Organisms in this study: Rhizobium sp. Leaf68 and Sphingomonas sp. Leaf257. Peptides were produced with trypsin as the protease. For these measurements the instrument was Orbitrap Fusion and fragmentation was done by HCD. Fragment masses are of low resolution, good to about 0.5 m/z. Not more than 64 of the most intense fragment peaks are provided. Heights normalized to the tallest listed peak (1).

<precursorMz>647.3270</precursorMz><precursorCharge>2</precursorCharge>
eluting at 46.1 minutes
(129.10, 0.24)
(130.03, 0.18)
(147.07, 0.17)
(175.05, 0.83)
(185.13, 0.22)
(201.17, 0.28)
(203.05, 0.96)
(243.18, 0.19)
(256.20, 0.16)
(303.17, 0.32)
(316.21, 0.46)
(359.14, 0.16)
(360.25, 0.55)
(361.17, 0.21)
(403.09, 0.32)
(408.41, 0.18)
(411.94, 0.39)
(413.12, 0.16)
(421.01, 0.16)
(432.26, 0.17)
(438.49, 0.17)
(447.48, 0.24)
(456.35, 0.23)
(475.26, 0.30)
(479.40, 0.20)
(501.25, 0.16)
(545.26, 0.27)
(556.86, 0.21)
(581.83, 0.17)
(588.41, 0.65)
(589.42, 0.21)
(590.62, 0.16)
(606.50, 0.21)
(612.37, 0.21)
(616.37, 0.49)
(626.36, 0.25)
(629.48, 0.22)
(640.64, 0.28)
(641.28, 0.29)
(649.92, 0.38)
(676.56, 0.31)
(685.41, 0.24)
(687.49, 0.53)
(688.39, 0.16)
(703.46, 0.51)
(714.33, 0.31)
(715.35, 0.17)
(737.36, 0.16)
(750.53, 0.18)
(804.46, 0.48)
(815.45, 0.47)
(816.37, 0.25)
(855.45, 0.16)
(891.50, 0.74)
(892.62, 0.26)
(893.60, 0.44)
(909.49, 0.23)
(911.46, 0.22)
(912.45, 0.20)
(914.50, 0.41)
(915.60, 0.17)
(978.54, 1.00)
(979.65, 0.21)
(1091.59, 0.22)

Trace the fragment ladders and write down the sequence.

Precursor neutral mass is 1292.639 Da (m/z 647.3270, charge state 2+).

y series, C-terminal end first, starting from the mass of water plus a proton (19.018):
y? 303.17: +284.15 = maybe F + H, or H + M(+15.99), or K/Q + R; order not shown
y? 432.26: +129.09 = E
y? 545.26: +113.00 = L/I
y? 616.37: +71.11 = A
y? 703.46: +87.09 = S
y? 804.46: +101.00 = T
y? 891.50: +87.04 = S
y? 978.54: +87.04 = S
y? 1091.59: +113.05 = L/I
Subtract the last y ion from the whole peptide (MH+): 202.06 = maybe A + M, or D + S, or T + T; order not shown

For the b series, read from the N-terminus and start from a proton (1.007):
b2 203.05: +202.04 = maybe A + M, or D + S, or T + T; order not shown
b3 316.21: +113.16 = L/I

Result: [gap 202.04]LSSTSALE[gap 284.15], incomplete where a mass is shown. I and L are not distinguished.

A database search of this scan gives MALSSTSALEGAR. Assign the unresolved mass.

The gap of 202.04 is MA, calculated 202.078.
The gap of 284.15 is GAR, calculated 284.160.
The whole peptide comes to 1292.639 Da, against 1292.639 measured.

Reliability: 0.99
Marked peaks:
978.54: y10
203.05: b2
175.05: y1 or a2
891.50: y9
703.46: y7
616.37: y6
804.46: y8
316.21: b3
303.17: y3
403.09: b4 or y8++
545.26: y5
892.62: y9 M+1
685.41: y7-H2O
185.13: b2-H2O
1091.59: y11
979.65: y10 M+1
432.26: y4
581.83: y12++